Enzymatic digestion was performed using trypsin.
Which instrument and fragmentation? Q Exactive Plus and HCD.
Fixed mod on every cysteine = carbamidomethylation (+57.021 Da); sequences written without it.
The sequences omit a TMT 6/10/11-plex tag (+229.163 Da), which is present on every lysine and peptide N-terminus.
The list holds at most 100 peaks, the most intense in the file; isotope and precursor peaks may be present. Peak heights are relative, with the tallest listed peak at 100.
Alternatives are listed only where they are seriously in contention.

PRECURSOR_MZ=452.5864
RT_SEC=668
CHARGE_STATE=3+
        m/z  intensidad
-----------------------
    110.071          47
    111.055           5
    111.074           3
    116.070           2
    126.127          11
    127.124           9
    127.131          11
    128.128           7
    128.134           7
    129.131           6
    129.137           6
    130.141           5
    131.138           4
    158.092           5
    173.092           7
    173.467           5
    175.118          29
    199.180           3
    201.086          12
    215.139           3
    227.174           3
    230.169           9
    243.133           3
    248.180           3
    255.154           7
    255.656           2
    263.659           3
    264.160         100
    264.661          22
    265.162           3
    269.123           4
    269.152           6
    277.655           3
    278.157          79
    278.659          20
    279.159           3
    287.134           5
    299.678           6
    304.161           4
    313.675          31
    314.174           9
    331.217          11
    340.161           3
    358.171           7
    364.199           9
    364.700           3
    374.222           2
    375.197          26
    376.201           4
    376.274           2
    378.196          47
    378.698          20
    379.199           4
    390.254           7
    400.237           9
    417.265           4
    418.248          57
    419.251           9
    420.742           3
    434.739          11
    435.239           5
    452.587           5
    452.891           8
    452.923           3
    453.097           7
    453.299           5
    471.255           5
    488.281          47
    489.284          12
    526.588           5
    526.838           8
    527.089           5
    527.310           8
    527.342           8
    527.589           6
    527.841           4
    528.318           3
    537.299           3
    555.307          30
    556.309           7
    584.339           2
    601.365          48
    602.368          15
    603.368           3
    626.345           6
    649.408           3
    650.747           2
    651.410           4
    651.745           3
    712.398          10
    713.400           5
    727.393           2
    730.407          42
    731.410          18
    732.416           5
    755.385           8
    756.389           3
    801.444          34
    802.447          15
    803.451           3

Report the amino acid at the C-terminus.
Arginine, R.

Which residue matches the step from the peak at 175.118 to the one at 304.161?
The spacing comes out at 129.043. That corresponds to glutamate (E), residue mass 129.043.

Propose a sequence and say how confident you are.
TSHAELLAER
How sure: 99%

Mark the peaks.
175.12: y_1; 304.16: y_2; 375.20: y_3; 488.28: y_4; 601.37: y_5; 730.41: y_6; 801.44: y_7; 331.22: b_1; 418.25: b_2; 555.31: b_3; 278.16: b_3(2+); 626.35: b_4; 313.68: b_4(2+); 755.39: b_5; 378.20: b_5(2+); 434.74: b_6(2+); 158.09: y_1-17; 287.13: y_2-17; 358.17: y_3-17; 471.26: y_4-17; 584.34: y_5-17; 712.40: y_6-18; 400.24: b_2-18; 537.30: b_3-18; 269.15: b_3-18(2+); 390.25: a_2; 527.31: a_3; 727.39: a_5; 452.59: prec(3+); 173.09: AE-28 internal; 199.18: LL-28 internal; 201.09: AE internal; 215.14: EL-28 internal; 227.17: LL internal; 243.13: EL internal; 110.07: imm. H; 230.17: tag ion; 126.13: reporter; 127.12: reporter; 127.13: reporter; 128.13: reporter; 128.13: reporter; 129.13: reporter; 129.14: reporter; 130.14: reporter; 131.14: reporter; 111.07: imm. H+i; 278.66: b_3(2+)+i; 279.16: b_3(2+)+2i; 314.17: b_4(2+)+i; 376.20: y_3+i; 378.70: b_5(2+)+i; 379.20: b_5(2+)+2i; 419.25: b_2+i; 435.24: b_6(2+)+i; 452.92: prec(3+)+i; 489.28: y_4+i; 556.31: b_3+i; 602.37: y_5+i; 603.37: y_5+2i; 713.40: y_6-18+i; 731.41: y_6+i; 732.42: y_6+2i; 756.39: b_5+i; 802.45: y_7+i; 803.45: y_7+2i

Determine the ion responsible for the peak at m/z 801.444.
The identity of the m/z 801.444 peak is y_7: the last 7 residues (AELLAER), charge 1+.

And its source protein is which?
Adenylate kinase isoenzyme 6 homolog (CTHT_0028060, G0S7G5, Chaetomium thermophilum), residues 21 to 30.

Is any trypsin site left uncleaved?
It has none.